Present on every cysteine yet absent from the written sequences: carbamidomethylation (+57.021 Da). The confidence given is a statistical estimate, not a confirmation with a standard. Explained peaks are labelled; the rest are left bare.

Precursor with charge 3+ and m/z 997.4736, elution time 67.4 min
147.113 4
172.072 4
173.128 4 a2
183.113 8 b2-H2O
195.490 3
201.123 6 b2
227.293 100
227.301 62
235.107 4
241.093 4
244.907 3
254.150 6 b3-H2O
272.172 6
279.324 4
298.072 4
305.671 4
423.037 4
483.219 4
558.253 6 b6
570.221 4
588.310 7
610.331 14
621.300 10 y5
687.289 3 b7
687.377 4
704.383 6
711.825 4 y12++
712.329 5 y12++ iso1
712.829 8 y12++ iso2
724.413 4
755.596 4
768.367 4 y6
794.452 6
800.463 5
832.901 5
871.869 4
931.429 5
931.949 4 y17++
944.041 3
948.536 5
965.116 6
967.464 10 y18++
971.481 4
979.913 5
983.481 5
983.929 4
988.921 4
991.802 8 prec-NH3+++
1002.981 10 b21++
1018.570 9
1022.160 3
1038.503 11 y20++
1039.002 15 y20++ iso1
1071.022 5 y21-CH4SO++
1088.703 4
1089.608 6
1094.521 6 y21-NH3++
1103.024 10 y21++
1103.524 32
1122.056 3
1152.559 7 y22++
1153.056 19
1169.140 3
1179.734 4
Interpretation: VTAGNDEVEAAAQAAGIHDAIM(+15.99)AFPEGYR
Reliability: strong
Other candidates: -
Backbone bonds with an ion: 11 of 28
Organism: Homo sapiens
Observed mass: 2989.399 Da

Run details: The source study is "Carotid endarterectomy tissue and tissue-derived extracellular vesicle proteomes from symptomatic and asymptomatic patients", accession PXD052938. Sample source (organism): Homo sapiens. The protease here was trypsin. Spectra were recorded on Orbitrap Exploris 480 using HCD fragmentation.